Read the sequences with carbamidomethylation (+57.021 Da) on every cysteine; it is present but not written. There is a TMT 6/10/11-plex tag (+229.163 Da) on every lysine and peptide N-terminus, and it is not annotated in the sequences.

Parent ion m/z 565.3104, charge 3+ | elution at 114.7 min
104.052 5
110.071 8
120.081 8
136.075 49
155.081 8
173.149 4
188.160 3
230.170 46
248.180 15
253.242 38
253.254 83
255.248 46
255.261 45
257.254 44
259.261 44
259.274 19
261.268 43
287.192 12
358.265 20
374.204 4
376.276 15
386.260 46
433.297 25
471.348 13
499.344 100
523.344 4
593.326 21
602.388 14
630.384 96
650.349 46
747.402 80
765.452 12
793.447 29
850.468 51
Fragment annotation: 376.276: y1; 433.297: y2; 593.326: y3; 650.349: y4; 747.402: y5; 374.204: y5++; 287.192: b1; 386.260: b2; 499.344: b3; 630.384: b4; 793.447: b5; 850.468: b6; 358.265: a2; 471.348: a3; 602.388: a4; 765.452: a5; 155.081: int GP; 104.052: Imm-M; 136.075: Imm-Y; 230.170: cleaved tag
Ranked matches:
1) GVLMYGPPGCGK [near certain]
Matched intensity: 63% | From protein: 26S proteasome regulatory subunit 6B (MGAL_10B004106, A0A8B6BZU0) | Location: 200-211 | Taxon: Mytilus galloprovincialis | Measured neutral mass: 1692.909 Da | Order not fixed by the main ion series: none

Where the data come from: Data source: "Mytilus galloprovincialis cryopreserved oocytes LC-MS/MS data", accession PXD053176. Sample: Mytilus galloprovincialis. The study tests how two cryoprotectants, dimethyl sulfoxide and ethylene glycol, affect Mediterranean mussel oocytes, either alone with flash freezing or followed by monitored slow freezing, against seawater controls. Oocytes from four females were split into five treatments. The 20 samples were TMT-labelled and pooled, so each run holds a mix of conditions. Conditions of this sample: material: oocytes; multiplexed conditions: seawater control, DMSO 1.5 M, ethylene glycol 1.5 M, each cryoprotectant with flash freezing or monitored slow freezing; fraction: 7. Proteolytic enzyme: trypsin. Mass spectrometer used: LTQ Orbitrap Elite.